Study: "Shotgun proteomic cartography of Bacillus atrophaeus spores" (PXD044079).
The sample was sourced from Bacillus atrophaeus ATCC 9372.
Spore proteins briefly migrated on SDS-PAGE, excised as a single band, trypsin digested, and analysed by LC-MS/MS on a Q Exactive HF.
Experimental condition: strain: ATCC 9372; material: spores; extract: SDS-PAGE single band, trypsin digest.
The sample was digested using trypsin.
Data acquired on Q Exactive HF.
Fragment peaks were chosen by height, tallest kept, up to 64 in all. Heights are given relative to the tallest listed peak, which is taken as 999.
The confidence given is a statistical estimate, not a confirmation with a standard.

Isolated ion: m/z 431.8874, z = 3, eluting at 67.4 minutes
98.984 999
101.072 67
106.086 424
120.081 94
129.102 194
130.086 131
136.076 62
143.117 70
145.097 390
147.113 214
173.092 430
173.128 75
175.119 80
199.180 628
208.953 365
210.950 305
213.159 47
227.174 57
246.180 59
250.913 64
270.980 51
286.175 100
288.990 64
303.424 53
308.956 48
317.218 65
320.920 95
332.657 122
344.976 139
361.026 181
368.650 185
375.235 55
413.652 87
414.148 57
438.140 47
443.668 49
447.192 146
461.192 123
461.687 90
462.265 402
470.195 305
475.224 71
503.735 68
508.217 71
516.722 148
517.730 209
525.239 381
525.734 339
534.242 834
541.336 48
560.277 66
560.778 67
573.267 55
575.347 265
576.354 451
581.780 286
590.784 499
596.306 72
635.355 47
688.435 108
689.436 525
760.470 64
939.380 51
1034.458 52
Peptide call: LIGQNGDQLGIK and a calcium ion in place of two protons (+37.947 Da), position not fixed by the fragments
How sure: toss-up
Alternative assignments: none found
Ions assigned: y1 147.11 | y3 317.22 | y10(2+) 534.24 | y11(2+) 590.78 | b2 227.17 | b10 1034.46 | y1-18 129.10 | y1-17 130.09 | y5-17 541.34 | y10-18(2+) 525.24 | y10-17(2+) 525.73 | y11-18(2+) 581.78 | a2 199.18 | imm Q 101.07